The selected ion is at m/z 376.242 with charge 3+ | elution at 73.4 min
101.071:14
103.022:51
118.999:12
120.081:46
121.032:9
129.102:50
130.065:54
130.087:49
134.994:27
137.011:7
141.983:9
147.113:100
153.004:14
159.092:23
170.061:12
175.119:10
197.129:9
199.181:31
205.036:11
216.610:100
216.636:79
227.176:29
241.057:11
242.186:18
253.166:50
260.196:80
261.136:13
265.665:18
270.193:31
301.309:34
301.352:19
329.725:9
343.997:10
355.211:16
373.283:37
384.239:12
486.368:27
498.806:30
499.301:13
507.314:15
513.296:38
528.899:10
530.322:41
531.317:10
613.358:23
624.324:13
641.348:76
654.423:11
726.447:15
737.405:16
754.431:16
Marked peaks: {"y1 +K": 147.113, "y2 +L": 260.196, "y3 +I": 373.283, "y4 +I": 486.368, "y8++": 507.314, "b2 +LR": 270.193, "b4 +WG": 513.296, "b5 +Q": 641.348, "b6 +I": 754.431, "y1-H2O": 129.102, "y1-NH3": 130.087, "y2-H2O": 242.186, "y6-NH3": 654.423, "y8-NH3++": 498.806, "b2-NH3": 253.166, "b5-NH3": 624.324, "b6-NH3": 737.405, "a5": 613.358, "int(II-CO)": 199.181, "int(II)": 227.176, "Imm-Q": 101.071, "Imm-W": 159.092}
Candidates, best first:
1) LRWGQIILK	near certain
Modified residues: none; Calculated mass: 1125.7022 Da; Share of listed intensity explained: 53%; Bonds covered: 7 of 8; Source protein: Aminopeptidase B (Rnpep, Q8VCT3); Protein positions: 573-581; Species: Mus musculus

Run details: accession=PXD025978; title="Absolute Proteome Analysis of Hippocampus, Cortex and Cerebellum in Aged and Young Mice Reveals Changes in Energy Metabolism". Origin (species): Mus musculus. Experimental condition: strain: C57BL/10J; extract: SDS lysate, MED FASP LysC and trypsin digest. The sample was digested using trypsin. Tandem mass spectra were obtained on Q Exactive HF by means of HCD fragmentation.